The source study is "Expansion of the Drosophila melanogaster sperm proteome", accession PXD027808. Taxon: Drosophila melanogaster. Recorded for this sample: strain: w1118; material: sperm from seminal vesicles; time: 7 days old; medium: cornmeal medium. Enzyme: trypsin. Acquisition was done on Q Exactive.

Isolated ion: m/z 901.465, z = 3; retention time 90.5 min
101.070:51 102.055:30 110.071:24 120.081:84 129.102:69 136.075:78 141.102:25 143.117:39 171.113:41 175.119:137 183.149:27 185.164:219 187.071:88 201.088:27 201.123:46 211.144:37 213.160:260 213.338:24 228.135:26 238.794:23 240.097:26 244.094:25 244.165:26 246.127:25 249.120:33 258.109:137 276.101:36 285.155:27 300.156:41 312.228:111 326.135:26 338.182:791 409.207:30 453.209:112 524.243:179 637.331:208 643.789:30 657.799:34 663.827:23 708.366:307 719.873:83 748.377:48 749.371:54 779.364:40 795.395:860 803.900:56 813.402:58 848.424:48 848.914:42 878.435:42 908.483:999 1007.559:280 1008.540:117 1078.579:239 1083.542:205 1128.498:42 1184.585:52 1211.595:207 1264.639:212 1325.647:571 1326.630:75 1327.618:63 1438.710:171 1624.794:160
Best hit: IVVVEDHYQQGGLGEAVLSALADYR (confidence 99%)
Mods: none | Calculated mass: 2701.3711 Da | Share of listed intensity explained: 86% | Order taken from the database: I1-V2, V4-Q9
Assigned peaks: 101.070 is imm(Q); 102.055 is imm(E); 110.071 is imm(H); 136.075 is imm(Y); 143.117 is GL-CO internal; 171.113 is GL internal; 175.119 is y1; 185.164 is a2; 187.071 is GE internal; 201.088 is EA internal; 201.123 is LS internal; 213.160 is b2; 228.135 is GGL internal; 240.097 is GEA-H2O internal; 258.109 is GEA internal; 285.155 is GGLG internal; 300.156 is LGE internal; 312.228 is b3; 338.182 is y2; 453.209 is y3; 524.243 is y4; 637.331 is y5; 708.366 is y6; 719.873 is b13++; 748.377 is b14++; 795.395 is y7; 803.900 is b15-H2O++; 848.424 is b16++; 908.483 is y8; 1007.559 is y9; 1078.579 is y10; 1083.542 is b9; 1211.595 is b10; 1264.639 is y12; 1325.647 is b12; 1438.710 is b13; 1624.794 is b15